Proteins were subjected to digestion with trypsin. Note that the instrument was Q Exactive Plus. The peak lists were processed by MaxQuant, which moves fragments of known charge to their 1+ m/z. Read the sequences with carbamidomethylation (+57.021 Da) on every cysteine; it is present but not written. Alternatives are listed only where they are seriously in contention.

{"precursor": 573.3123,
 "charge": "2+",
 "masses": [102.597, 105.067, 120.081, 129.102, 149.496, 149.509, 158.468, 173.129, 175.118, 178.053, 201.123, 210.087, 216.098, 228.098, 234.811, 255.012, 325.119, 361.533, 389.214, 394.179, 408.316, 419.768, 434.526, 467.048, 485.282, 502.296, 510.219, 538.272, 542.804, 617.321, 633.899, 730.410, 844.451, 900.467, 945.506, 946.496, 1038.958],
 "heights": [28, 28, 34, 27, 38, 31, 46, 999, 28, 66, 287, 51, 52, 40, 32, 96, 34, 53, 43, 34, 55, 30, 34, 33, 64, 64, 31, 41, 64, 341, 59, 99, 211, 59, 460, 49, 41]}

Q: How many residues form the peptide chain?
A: Residues: 10.

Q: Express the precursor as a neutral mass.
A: 1144.610 Da, where the mass equals 2 times (m/z − 1.00728).

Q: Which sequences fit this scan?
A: SITNIDLNQK, 0.99

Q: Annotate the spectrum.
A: 129.102 = y1-18, 173.129 = a2, 201.123 = b2, 216.098 = int TN, 389.214 = y3, 502.296 = y4, 617.321 = y5, 730.410 = y6, 844.451 = y7, 945.506 = y8

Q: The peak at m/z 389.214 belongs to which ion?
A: The m/z 389.214 peak is y3, meaning the last 3 residues (NQK), charge 1+.